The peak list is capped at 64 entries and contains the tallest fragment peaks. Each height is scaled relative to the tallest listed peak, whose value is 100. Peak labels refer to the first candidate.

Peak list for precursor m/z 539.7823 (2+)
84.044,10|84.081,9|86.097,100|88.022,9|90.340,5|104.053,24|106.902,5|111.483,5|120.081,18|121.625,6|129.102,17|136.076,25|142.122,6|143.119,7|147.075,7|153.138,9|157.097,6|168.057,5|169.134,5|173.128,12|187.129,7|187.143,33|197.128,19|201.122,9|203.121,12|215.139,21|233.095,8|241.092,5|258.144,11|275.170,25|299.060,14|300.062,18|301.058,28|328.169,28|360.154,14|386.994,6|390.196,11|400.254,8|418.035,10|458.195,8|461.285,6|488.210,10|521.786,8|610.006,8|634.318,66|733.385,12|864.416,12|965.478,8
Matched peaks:
84.044,imm. Q-NH3
84.081,imm. K-NH3
86.097,imm. L/I
104.053,imm. M
120.081,imm. F
129.102,y1-H2O
187.143,a2
197.128,b2-H2O
215.139,b2
233.095,internal TM
258.144,y2-NH3
275.170,y2
328.169,b3-H2O
360.154,internal PFD
390.196,y3
488.210,internal PFDQ
634.318,y5
733.385,y6
965.478,y8
Leading candidate: ITMVPFDQK
Certainty: high
Chemical formula: C49H79N11O14S | Precursor error: -2.6 ppm | Explained intensity: 62% | Protein: Rho GTPase-activating protein 26 (ARHGAP26, Q9UNA1) | Taxon: Homo sapiens | Precursor neutral mass: 1077.550 Da

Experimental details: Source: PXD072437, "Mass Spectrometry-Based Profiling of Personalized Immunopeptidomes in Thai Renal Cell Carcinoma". Sample species: Homo sapiens. Immunopeptidomes of renal cell carcinoma tumours from 13 patients were profiled to find tumour-specific HLA class I ligands and neoantigens. Patient exome sequencing gave personalised protein databases. Peptides were identified by database search and de novo sequencing, and each tumour's peptides were fractionated and run as a fraction series. Experimental condition: material: kidney tumour tissue; clinical group: renal cell carcinoma; extract: HLA class I immunopeptides (W6/32 immunoprecipitation); fraction: 3. No protease was added before measurement. What were the spectra measured on? Q Exactive HF.